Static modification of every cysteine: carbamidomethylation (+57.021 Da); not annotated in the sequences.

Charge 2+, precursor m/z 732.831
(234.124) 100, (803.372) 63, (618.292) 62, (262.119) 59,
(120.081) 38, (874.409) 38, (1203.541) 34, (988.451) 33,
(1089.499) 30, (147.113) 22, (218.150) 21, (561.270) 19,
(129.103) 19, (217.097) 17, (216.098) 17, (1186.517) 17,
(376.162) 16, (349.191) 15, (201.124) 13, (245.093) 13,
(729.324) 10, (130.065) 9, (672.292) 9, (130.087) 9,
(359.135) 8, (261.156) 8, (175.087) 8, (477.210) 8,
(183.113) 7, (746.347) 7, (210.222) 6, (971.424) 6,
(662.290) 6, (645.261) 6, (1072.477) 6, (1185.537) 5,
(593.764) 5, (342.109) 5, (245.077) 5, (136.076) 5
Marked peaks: y1 +K 147.113; y2 +A 218.150; y3 +M 349.191; y5 +PD 561.270; y6 +G 618.292; y7 +Q 746.347; y8 +G 803.372; y9 +A 874.409; y10 +N 988.451; y11 +T 1089.499; y12 +N 1203.541; b2 +NF 262.119; b3 +N 376.162; b4 +T 477.210; b6 +NA 662.290; y1-18 129.103; y1-17 130.087; y2-17 201.124; y7-17 729.324; y10-17 971.424; y11-17 1072.477; y12-18 1185.537; y12-17 1186.517; y12-17(2+) 593.764; b2-17 245.093; b3-17 359.135; b6-17 645.261; a2 234.124; internal NT 216.098; immonium F 120.081
Proposed sequence: NFNTNAGQGPDMAK, probability 99%
Modified residues: none
Elemental formula: C60H93N19O22S
Monoisotopic mass: 1463.6463 Da
Explained intensity: 90%
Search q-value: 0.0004
Source protein: Catenin alpha-2-like (LOC116299831, A0A6P8IB19)
Location: 730-743
Observed mass: 1463.647 Da

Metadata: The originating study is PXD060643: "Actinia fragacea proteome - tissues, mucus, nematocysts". The sample was sourced from Actinia fragacea. The protein sample was treated with trypsin for digestion. Measured on Q Exactive HF (HCD).